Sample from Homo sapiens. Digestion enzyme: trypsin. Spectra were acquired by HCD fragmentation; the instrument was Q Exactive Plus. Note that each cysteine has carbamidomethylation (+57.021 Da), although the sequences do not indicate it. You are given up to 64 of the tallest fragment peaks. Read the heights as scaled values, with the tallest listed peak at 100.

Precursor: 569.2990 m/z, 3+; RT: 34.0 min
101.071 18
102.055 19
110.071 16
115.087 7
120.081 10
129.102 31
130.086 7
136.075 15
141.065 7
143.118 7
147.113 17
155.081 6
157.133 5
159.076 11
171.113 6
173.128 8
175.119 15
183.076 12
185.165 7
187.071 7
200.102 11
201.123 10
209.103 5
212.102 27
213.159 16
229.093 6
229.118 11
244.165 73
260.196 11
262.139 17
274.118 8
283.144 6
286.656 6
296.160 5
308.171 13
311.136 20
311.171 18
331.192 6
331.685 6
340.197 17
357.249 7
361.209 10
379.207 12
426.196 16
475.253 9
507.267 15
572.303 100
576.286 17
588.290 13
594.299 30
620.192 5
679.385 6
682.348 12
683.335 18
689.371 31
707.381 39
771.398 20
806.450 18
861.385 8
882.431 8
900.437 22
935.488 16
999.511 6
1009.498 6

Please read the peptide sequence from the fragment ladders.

The uncharged mass of the precursor at m/z 569.2990 (3+) is 1704.875 Da.

y series | from C-terminus | start H2O + H+ (19.018):
y1 147.113: +128.095 = K
y2 262.139: +115.026 = D
y3 361.209: +99.070 = V
y4 475.253: +114.044 = N
y5 572.303: +97.050 = P
y7 771.398: +199.095 = a gap consistent with A + Q
y8 900.437: +129.039 = E
y9 999.511: +99.074 = V
MH+ - last y ion: 706.37 = a gap, left open

b series, N-terminal end first, starting from the mass of a proton (1.007):
b2 171.113: +170.106 = a gap consistent with A + V, or G + L/I
b3 308.171: +137.058 = H
b4 379.207: +71.036 = A
b5 507.267: +128.060 = Q
b6 594.299: +87.032 = S
b7 707.381: +113.082 = L/I
b8 806.450: +99.069 = V
b9 935.488: +129.038 = E

So far the sequence reads (170.106 Da)HAQSLVE(199.095 Da)PNVDK, with masses in place of the unread parts. Any L could be I.

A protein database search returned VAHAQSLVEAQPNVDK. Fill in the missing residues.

170.106: VA, 170.106 by calculation
199.095: AQ, 199.096 by calculation
Calculated mass 1704.879 Da; observed 1704.875 Da.

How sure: 99%
Identified fragments:
imm(Q)	101.071
imm(E)	102.055
imm(H)	110.071
y1-H2O+	129.102
y1-NH3+	130.086
a2+	143.118
y1+	147.113
b2+	171.113
SL-CO internal	173.128
LV-CO internal	185.165
AQ internal	200.102
SL internal	201.123
AH internal	209.103
PN internal	212.102
LV internal	213.159
VE internal	229.118
y2+	262.139
y5++	286.656
b3+	308.171
PNV internal	311.171
y3+	361.209
b4+	379.207
EAQP internal	426.196
y4+	475.253
b5+	507.267
y5+	572.303
b6-H2O+	576.286
b6+	594.299
a7+	679.385
y6-H2O+	682.348
y6-NH3+	683.335
b7-H2O+	689.371
b7+	707.381
y7+	771.398
b8+	806.450
y8-H2O+	882.431
y8+	900.437
b9+	935.488
y9+	999.511